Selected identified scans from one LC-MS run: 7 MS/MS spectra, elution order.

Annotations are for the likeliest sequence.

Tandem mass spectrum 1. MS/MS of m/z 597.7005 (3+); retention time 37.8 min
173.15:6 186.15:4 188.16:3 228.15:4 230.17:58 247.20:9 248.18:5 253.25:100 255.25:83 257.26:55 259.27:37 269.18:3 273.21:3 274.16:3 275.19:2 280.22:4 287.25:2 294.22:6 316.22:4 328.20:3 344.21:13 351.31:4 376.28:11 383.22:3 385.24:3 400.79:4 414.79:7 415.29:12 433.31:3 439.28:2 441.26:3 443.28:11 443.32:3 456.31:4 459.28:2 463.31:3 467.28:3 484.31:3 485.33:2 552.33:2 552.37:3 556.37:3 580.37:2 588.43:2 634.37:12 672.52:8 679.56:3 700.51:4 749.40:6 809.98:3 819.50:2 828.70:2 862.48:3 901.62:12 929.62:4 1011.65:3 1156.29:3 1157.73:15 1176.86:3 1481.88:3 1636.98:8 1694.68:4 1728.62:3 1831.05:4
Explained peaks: 230.17 cleaved tag; 1157.73 b6; 901.62 a4; 634.37 y4; 376.28 y1; 672.52 a2; 414.79 b3++; 749.40 y5; 294.22 b1++; 929.62 b4; 456.31 b4-H2O++; 700.51 b2; 463.31 y2; 862.48 y6
Peptide call: (+229.16)-K(+229.16)LQTLDGNSK(+229.16) - 90%
PTMs: a TMT 6/10/11-plex tag on the N-terminus, a TMT 6/10/11-plex tag on K1 and a TMT 6/10/11-plex tag on K10
Chemical formula: C70[13C]12H142N17[15N]3O23
Monoisotopic mass: 1790.0870 Da
Intensity explained: 25%
Organism: Pisum sativum
Measured neutral mass: 1790.080 Da
Order taken from the database: G7-N8

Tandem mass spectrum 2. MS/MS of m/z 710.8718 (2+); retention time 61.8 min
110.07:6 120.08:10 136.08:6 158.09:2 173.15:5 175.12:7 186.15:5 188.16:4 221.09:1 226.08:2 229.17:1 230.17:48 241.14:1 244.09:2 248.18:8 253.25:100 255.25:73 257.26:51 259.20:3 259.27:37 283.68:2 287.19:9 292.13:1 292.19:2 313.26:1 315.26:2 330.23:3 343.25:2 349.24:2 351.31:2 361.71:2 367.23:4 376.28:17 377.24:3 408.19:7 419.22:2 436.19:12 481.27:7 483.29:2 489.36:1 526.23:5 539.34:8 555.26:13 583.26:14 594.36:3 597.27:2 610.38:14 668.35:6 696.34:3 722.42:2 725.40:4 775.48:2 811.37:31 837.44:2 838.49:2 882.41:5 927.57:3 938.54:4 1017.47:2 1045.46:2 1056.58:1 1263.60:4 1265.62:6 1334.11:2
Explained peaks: 230.17 cleaved tag; 811.37 b5; 376.28 y1; 610.38 y3; 583.26 b3; 555.26 a3; 436.19 b2; 120.08 imm. F; 287.19 b1; 539.34 y2; 408.19 a2; 668.35 a4; 136.08 imm. Y; 882.41 b6; 725.40 y4; 696.34 b4; 259.20 a1; 838.49 y5; 1045.46 b7; 1017.47 a7
Peptide call: [+229.1629]-GC[+45.9877]FIDAYK[+229.1629] - 90%
Organism: Pisum sativum
Measured neutral mass: 1419.729 Da

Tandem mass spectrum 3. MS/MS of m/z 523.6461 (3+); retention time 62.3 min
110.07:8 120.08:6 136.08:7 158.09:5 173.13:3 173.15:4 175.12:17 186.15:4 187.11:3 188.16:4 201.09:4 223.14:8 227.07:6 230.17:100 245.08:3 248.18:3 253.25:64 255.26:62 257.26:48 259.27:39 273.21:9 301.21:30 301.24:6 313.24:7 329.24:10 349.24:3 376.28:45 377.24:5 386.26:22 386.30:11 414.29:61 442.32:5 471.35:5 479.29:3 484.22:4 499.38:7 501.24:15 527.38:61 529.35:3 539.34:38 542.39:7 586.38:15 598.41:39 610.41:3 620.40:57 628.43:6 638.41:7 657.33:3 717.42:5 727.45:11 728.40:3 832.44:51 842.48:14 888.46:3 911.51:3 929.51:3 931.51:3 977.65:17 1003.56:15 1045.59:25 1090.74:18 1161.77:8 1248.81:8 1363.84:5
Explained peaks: 230.17 cleaved tag; 832.44 b6; 376.28 y1; 539.34 y2; 586.38 b4; 329.24 b1; 136.08 imm. Y; 638.41 y3; 301.24 a1; 442.32 b2; 717.42 b5; 529.35 b3; 931.51 b7
Peptide call: (+229.16)-VLSGMDVVYK(+229.16) - 99%
PTMs: a TMT 6/10/11-plex tag on the N-terminus and a TMT 6/10/11-plex tag on K10
Chemical formula: C66[13C]8H123N13[15N]2O19S
Monoisotopic mass: 1567.9049 Da
Intensity explained: 28%
Organism: Pisum sativum
Measured neutral mass: 1567.916 Da
Order taken from the database: none
Likely also present: (+229.16)-ALLAEDSALK(+229.16)PFK(+229.16)/4 at m/z 523.33, with 414.29 b2; 527.38 b3; 598.41 b4; 620.40 y3; 727.45 b5; 842.48 b6; 929.51 b7; 977.65 y4; 1090.74 y5; 1161.77 y6; 1248.81 y7; 1363.84 y8

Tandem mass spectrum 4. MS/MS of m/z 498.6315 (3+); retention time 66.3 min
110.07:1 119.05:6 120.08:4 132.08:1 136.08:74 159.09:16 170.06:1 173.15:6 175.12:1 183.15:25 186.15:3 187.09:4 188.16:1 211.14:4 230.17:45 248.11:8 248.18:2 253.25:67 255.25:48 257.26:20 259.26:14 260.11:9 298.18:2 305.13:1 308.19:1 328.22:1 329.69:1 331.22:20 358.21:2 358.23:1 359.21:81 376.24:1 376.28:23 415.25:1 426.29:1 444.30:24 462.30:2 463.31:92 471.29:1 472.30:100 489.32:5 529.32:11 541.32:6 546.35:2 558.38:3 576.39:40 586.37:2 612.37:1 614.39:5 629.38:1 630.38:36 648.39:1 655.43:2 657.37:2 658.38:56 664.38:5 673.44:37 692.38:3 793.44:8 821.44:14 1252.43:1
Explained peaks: 472.30 b2; 463.31 y2; 359.21 b1; 136.08 imm. Y; 658.38 b3; 230.17 cleaved tag; 576.39 y3; 673.44 y4; 630.38 a3; 183.15 PL-CO internal; 444.30 a2; 376.28 y1; 331.22 a1; 159.09 imm. W; 821.44 b4; 793.44 a4; 211.14 PL internal; 558.38 y3-H2O; 655.43 y4-H2O; 298.18 PLS internal; 328.22 y4-H2O++
Peptide call: (+229.16)-ELWYPLSK(+229.16) - 99%
PTMs: a TMT 6/10/11-plex tag on the N-terminus and a TMT 6/10/11-plex tag on K8
Chemical formula: C67[13C]8H114N12[15N]2O17
Monoisotopic mass: 1492.8695 Da
Intensity explained: 74%
Organism: Pisum sativum
Measured neutral mass: 1492.873 Da
Order taken from the database: none

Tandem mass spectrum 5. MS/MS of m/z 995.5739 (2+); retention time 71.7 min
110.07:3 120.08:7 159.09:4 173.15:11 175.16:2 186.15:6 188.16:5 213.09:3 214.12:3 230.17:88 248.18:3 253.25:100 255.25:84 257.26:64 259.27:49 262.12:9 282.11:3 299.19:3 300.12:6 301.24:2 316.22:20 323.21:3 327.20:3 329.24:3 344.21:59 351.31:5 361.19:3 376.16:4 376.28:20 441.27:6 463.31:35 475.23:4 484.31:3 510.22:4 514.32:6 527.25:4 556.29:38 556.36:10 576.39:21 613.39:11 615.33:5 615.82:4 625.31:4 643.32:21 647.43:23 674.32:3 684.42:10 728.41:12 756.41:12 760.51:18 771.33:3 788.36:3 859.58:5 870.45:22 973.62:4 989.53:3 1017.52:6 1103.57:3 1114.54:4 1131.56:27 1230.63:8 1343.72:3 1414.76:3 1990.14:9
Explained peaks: 230.17 cleaved tag; 344.21 b1; 556.29 b3; 463.31 y2; 1131.56 b8; 647.43 y4; 870.45 b6; 576.39 y3; 643.32 b4; 316.22 a1; 376.28 y1; 760.51 y5; 756.41 b5; 728.41 a5; 1990.14 prec; 1230.63 b9; 120.08 imm. F; 300.12 PDS internal; 441.27 b2; 1017.52 b7; 859.58 y6; 615.33 a4; 973.62 y7; 376.16 NFN internal; 625.31 b4-H2O; 1114.54 b8-NH3; 475.23 NFNV internal; 527.25 PDSLN internal; 989.53 a7; 1414.76 b11; 1343.72 b10; 1103.57 a8; 361.19 FNV internal; 282.11 PDS-H2O internal; 674.32 PDSLNF internal; 327.20 NVI internal
Peptide call: (+229.16)-NPDSLNFNVIAISK(+229.16) - 99%
PTMs: a TMT 6/10/11-plex tag on the N-terminus and a TMT 6/10/11-plex tag on K14
Chemical formula: C84[13C]8H150N20[15N]2O26
Monoisotopic mass: 1989.1301 Da
Intensity explained: 55%
Organism: Pisum sativum
Measured neutral mass: 1989.133 Da
Order taken from the database: none

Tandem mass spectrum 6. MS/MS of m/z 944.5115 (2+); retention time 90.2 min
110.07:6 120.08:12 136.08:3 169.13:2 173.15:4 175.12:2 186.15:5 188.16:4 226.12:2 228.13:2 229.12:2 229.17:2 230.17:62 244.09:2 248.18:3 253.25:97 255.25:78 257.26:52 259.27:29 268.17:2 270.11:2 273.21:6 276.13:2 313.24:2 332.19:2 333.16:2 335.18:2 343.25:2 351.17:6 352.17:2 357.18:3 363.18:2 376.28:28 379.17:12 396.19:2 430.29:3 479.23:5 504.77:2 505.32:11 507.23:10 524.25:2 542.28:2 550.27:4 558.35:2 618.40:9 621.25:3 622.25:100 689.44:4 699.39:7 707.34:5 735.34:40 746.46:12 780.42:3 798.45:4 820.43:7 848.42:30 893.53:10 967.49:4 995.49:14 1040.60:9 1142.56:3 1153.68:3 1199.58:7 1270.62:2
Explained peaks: 622.25 b3; 230.17 cleaved tag; 735.34 b4; 848.42 b5; 376.28 y1; 995.49 b6; 120.08 imm. F; 379.17 b1; 746.46 y5; 505.32 y2; 893.53 y6; 507.23 b2; 1040.60 y7; 618.40 y3; 820.43 a5; 1199.58 b8; 351.17 a1; 707.34 a4; 479.23 a2; 689.44 y4; 967.49 a6; 1153.68 y8; 357.18 QDL internal; 1142.56 b7; 244.09 QD internal; 352.17 FFG internal; 229.12 DL internal; 276.13 FGA internal; 1270.62 b9
Peptide call: [+229.1629]-C[+45.9877]QDLLFFGALEK[+229.1629] - 90%
Organism: Pisum sativum
Measured neutral mass: 1887.008 Da

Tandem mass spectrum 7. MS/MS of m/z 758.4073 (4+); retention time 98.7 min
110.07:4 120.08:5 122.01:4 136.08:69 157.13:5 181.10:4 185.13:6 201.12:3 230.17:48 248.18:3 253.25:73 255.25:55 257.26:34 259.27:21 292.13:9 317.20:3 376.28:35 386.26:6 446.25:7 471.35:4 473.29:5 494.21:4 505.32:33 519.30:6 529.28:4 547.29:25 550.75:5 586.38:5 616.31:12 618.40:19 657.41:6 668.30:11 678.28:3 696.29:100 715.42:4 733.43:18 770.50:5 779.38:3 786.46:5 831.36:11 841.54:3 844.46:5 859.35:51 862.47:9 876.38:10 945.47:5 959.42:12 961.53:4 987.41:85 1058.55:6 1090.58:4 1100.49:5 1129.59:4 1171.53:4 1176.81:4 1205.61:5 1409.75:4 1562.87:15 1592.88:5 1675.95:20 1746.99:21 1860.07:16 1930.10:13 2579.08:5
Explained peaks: 696.29 b4; 987.41 b6; 136.08 imm. Y; 859.35 b5; 230.17 cleaved tag; 376.28 y1; 505.32 y2; 547.29 b3; 1746.99 y11; 1675.95 y10; 618.40 y3; 733.43 y4; 1860.07 y12; 1562.87 y9; 959.42 a6; 668.30 a4; 831.36 a5; 292.13 YQ internal; 862.47 y5; 446.25 b2; 657.41 AIK[+229.1629]D internal; 185.13 IA internal; 519.30 a3; 1205.61 y8; 157.13 IA-CO internal; 473.29 K[+229.1629]D internal; 1100.49 b7; 586.38 IK[+229.1629]D internal; 844.46 y5-H2O; 1171.53 b8; 1090.58 y7; 529.28 b3-H2O; 471.35 IK[+229.1629] internal; 715.42 y4-H2O; 961.53 y6; 317.20 b1; 678.28 b4-H2O
Peptide call: [+229.1629]-SETC[+45.9877]YQIALAIK[+229.1629]DEVEDLEK[+229.1629] - 90%
Measured neutral mass: 3029.600 Da

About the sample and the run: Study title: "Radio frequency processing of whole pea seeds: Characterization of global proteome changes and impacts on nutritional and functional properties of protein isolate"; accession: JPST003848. Sample source (organism): Lathyrus oleraceus subsp. oleraceus. Sample details: material: seed protein isolate. The proteins underwent trypsin digestion. Acquisition was done on Q Exactive.